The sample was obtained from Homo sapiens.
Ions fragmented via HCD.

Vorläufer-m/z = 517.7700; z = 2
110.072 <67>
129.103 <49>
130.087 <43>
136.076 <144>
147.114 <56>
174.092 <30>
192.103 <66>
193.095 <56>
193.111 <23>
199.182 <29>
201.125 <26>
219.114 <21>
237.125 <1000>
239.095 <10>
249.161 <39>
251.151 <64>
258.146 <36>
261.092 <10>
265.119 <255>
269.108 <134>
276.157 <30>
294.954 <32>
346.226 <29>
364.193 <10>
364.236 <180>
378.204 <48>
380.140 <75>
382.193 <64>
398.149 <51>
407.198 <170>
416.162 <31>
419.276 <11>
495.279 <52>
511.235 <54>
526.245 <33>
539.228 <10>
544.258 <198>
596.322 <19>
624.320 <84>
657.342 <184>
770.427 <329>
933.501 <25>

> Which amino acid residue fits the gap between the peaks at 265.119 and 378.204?
The gap comes to 113.085. The residue that fits is leucine or isoleucine (L/I), residue mass 113.084.

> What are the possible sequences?
- TYLLHMEK (prob. 0.99)

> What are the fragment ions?
110.072 is immonium H, 129.103 is y1-18, 130.087 is y1-17, 136.076 is immonium Y, 147.114 is y1, 237.125 is a2, 251.151 is internal-LH, 258.146 is y2-18, 261.092 is internal-ME, 265.119 is b2, 269.108 is internal-HM, 276.157 is y2, 364.236 is internal-LLH, 378.204 is b3, 380.140 is internal-HME-18, 382.193 is internal-LHM, 398.149 is internal-HME, 407.198 is y3, 495.279 is internal-LLHM, 511.235 is internal-LHME, 526.245 is y4-18, 544.258 is y4, 657.342 is y5, 770.427 is y6

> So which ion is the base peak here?
m/z: 237.125 | Ion: a2 | Description: the first 2 residues (TY), charge 1+, minus CO

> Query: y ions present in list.
y1, y2, y3, y4, y5 and y6.

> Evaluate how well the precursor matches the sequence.
Theory gives m/z 517.7706; the error is then -1.2 ppm.

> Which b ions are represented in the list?
b2 and b3.